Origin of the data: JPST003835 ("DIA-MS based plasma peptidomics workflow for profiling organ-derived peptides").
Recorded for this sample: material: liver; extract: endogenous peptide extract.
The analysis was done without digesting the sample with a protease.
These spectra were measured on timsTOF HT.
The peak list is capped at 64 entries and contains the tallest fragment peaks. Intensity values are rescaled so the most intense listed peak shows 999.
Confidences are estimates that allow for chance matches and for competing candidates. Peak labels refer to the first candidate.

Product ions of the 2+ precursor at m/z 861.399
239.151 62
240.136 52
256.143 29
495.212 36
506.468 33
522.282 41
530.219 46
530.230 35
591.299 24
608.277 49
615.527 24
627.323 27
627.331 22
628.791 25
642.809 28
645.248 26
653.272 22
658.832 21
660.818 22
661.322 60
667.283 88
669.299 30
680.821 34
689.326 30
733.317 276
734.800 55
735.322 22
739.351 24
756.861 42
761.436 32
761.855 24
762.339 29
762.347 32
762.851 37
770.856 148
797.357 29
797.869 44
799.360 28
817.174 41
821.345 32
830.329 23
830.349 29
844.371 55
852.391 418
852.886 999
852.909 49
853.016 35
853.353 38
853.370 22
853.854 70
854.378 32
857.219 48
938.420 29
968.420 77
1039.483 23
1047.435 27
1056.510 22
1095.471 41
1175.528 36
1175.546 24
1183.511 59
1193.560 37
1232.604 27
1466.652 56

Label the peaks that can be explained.
852.89 = parent-NH3 2+, 852.39 = parent-H2O 2+, 733.32 = y11 2+, 770.86 = b12 2+, 667.28 = y5, 239.15 = b2-H2O, 240.14 = b2-NH3, 522.28 = b4-H2O, 1095.47 = y8, 762.85 = b12-NH3 2+ 13C, 530.23 = y4, 680.82 = b11-NH3 2+, 762.35 = b12-NH3 2+, 689.33 = b11 2+, 830.35 = y6, 797.36 = y12 2+, 627.32 = b5, 761.86 = b12-H2O 2+, 1175.55 = b9-NH3, 660.82 = b10 2+

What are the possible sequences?
QKPWSQHYHQGYY - 99%

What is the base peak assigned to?
Identity of m/z 852.886: parent-NH3 2+ - the whole peptide after loss of ammonia.

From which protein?
Heterogeneous nuclear ribonucleoprotein U (Hnrnpu, Q8VEK3), residues 788 to 800.

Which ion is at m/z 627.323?
m/z 627.323, ion b5, the first 5 residues (QKPWS), charge 1+.